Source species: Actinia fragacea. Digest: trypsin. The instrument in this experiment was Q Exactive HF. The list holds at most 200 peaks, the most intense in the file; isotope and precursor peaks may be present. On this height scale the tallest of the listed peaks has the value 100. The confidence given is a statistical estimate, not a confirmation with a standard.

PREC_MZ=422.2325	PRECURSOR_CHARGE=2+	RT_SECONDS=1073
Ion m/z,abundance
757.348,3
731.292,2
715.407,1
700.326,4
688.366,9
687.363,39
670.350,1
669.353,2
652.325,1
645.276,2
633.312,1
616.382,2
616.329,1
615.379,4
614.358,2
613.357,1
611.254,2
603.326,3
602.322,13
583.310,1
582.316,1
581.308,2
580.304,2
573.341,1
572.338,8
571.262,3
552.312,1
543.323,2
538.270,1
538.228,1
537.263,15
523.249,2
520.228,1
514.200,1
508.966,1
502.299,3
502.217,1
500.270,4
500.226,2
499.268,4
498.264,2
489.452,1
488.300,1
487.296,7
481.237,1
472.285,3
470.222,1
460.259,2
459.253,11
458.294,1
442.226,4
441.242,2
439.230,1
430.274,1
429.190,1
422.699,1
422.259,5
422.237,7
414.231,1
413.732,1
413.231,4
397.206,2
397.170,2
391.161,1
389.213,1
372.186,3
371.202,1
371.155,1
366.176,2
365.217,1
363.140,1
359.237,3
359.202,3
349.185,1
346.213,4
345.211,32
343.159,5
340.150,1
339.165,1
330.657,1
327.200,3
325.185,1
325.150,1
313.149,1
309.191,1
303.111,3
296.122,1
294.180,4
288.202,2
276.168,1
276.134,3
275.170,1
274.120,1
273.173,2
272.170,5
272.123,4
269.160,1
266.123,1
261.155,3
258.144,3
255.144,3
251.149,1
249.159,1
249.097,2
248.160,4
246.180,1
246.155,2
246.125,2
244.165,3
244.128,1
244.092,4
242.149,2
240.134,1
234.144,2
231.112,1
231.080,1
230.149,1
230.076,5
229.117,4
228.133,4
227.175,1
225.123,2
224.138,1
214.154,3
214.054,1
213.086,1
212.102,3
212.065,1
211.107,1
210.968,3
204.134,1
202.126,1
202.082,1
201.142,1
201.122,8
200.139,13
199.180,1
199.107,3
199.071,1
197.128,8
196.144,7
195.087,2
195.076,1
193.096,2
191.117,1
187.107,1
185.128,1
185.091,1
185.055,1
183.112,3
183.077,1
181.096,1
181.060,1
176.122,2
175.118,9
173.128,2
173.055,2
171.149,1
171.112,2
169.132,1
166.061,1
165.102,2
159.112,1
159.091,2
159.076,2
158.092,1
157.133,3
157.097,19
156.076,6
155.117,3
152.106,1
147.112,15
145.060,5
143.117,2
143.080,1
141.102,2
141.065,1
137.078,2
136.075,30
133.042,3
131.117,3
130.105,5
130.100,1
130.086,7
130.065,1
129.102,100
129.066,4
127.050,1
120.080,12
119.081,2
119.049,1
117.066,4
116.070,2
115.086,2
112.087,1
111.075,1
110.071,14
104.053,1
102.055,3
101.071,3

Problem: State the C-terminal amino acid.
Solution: That is lysine (K).

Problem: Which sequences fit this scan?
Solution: GVDINPTK (0.99)

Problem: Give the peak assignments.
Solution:
129.10,a2
130.09,y1-17
147.11,y1
157.10,b2
171.11,int PT-28
181.10,int PT-18
199.11,int PT
200.14,int IN-28
201.12,int DI-28
201.14,int IN-28 13C
202.13,int DI-28 13C
212.10,int NP
228.13,int IN
229.12,int DI
230.15,y2-18
244.13,a3
248.16,y2
272.12,b3
313.15,int NPT
325.19,int INP
327.20,y3-18
343.16,int DIN
345.21,y3
346.21,y3 13C
441.24,y4-18
442.23,y4-17
459.25,y4
460.26,y4 13C
481.24,b5-18
572.34,y5
573.34,y5 13C
669.35,y6-18
670.35,y6-18 13C
687.36,y6
688.37,y6 13C

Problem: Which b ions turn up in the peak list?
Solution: b2 and b3.